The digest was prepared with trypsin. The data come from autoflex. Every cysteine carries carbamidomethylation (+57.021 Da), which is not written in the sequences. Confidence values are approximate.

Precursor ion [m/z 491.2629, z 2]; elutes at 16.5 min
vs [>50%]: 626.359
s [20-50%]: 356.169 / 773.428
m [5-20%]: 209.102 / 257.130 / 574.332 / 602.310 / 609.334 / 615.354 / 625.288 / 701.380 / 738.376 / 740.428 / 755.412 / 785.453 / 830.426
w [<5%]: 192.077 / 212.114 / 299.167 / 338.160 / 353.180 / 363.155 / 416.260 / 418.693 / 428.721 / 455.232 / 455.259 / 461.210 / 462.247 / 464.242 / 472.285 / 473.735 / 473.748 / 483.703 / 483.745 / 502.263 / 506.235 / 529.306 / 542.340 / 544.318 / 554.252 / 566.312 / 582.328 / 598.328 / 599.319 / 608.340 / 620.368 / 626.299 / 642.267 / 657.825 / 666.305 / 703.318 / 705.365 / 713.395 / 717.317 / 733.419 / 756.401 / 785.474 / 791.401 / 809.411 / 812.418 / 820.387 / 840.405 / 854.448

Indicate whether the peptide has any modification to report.
None to report.

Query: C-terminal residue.
R (arginine).

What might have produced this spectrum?
AHFPGPVTR
Estimated probability: 0.99

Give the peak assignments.
209.102  b2
338.160  b3-18
356.169  b3
455.259  y4-17
472.285  y4
529.306  y5
609.334  y6-17
626.359  y6
755.412  y7-18
756.401  y7-17
773.428  y7

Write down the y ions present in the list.
y4, y5, y6 and y7.